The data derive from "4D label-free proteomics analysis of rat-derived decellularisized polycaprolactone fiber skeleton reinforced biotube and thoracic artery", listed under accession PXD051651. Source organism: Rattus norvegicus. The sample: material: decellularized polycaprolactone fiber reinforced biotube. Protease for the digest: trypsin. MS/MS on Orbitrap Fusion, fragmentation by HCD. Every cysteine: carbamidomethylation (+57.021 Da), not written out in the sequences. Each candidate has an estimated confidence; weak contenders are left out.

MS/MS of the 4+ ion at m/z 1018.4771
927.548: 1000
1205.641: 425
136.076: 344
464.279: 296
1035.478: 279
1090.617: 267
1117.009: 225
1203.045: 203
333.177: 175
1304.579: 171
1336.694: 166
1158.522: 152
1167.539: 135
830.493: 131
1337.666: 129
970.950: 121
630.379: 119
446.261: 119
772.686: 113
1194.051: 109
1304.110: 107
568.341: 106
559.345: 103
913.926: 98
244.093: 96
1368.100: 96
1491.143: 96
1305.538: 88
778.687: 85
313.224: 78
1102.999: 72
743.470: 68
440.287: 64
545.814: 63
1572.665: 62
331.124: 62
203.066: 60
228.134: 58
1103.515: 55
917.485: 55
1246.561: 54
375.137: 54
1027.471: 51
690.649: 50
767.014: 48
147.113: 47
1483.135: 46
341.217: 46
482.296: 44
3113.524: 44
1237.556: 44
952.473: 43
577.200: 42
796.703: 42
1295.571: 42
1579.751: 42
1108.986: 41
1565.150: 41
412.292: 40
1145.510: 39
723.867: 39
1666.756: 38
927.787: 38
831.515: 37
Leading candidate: LGGLVQPHDGQCHLNEANEYTASDQMDYPSLALLGEK, probability 0.99
Modifications: only the fixed ones
Chemical formula: C174H268N48O61S2
Precursor mass error: +0.2 ppm
Explained intensity: 82%
Bond coverage: 24 of 36
Precursor neutral mass: 4069.879 Da
Peak assignments:
ion	m/z
y9	927.55
y11	1205.64
imm Y	136.08
y9(2+)	464.28
b19(2+)	1035.48
y10	1090.62
b20(2+)	1117.01
b22(2+)	1203.05
y3	333.18
y12	1336.69
y21(2+)	1158.52
b21(2+)	1167.54
y8	830.49
b18(2+)	970.95
y6	630.38
y4	446.26
b22-18(2+)	1194.05
b6	568.34
y5	559.35
b17(2+)	913.93
int(NE)	244.09
b25(2+)	1368.10
b27(2+)	1491.14
b21(3+)	778.69
a4	313.22
y7	743.47
b5	440.29
y10(2+)	545.81
b28(2+)	1572.67
int(SDQ)	331.12
int(SD)	203.07
b3	228.13
b9	917.49
b23(2+)	1246.56
b19(3+)	690.65
y1	147.11
b4	341.22
int(PSLAL)	482.30
b23-18(2+)	1237.56
b24-17(2+)	1295.57
y14	1579.75
a5	412.29
y13-18(2+)	723.87